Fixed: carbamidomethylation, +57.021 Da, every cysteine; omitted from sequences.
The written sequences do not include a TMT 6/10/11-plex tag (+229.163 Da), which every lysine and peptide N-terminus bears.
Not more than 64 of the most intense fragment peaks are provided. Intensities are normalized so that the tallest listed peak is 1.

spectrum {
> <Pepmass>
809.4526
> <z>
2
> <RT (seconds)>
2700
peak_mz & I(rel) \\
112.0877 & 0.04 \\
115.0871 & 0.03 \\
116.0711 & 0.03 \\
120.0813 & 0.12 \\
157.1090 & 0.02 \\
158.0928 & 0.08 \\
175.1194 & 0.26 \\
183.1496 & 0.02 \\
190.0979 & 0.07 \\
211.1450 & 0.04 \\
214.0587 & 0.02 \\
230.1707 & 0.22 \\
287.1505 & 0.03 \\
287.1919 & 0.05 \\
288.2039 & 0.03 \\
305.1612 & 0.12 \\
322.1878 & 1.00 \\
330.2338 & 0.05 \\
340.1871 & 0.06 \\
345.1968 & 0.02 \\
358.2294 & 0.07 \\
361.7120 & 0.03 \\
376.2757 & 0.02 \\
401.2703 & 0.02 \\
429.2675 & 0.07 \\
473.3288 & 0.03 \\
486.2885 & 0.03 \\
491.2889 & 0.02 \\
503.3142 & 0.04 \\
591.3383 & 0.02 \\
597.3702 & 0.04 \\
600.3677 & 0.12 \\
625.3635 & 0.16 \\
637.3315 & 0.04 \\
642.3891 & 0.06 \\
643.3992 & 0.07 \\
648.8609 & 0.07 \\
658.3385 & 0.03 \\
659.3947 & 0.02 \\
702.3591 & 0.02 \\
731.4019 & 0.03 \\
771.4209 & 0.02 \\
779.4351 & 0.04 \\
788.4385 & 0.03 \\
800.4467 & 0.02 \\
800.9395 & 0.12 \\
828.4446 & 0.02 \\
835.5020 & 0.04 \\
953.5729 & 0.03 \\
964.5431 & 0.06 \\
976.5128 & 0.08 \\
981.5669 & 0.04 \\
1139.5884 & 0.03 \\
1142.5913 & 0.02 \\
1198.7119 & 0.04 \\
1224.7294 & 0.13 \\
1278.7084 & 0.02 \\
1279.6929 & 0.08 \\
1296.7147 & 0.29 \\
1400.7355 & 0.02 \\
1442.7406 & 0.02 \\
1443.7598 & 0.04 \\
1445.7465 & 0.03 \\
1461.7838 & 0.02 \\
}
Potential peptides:
  GAAGRPLELSDFR [0.99]
Mods: only the fixed ones; Chemical formula: C68[13C]4H117N20[15N]O21; Matched intensity: 75%; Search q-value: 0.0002; From protein: Lamina-associated polypeptide 2, isoforms beta/delta/epsilon/gamma (Tmpo, Q61029); Protein positions: 368-380; Organism: Mus musculus
What each peak is:
| m/z | ion |
|---|---|
| 112.0877 | immonium R-NH3 |
| 120.0813 | immonium F |
| 157.1090 | y1-H2O |
| 158.0928 | y1-NH3 |
| 175.1194 | y1 |
| 183.1496 | int PL-CO |
| 211.1450 | int PL |
| 230.1707 | cleaved tag |
| 287.1919 | b1 |
| 305.1612 | y2-NH3 |
| 322.1878 | y2 |
| 330.2338 | a2 |
| 340.1871 | int PLE |
| 358.2294 | b2 |
| 361.7120 | b6-NH3++ |
| 401.2703 | a3 |
| 429.2675 | b3 |
| 486.2885 | b4 |
| 491.2889 | b8++ |
| 625.3635 | b5-NH3 |
| 637.3315 | y5 |
| 642.3891 | b5 |
| 648.8609 | b11++ |
| 800.4467 | precursor-H2O++ |
| 800.9395 | precursor-NH3++ |
| 835.5020 | b7-NH3 |
| 953.5729 | a8 |
| 964.5431 | b8-NH3 |
| 976.5128 | y8 |
| 981.5669 | b8 |
| 1278.7084 | b11-H2O |
| 1279.6929 | b11-NH3 |
| 1296.7147 | b11 |

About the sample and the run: Material from Mus musculus was analysed. enzyme=trypsin. Note that the instrument was Q Exactive HF.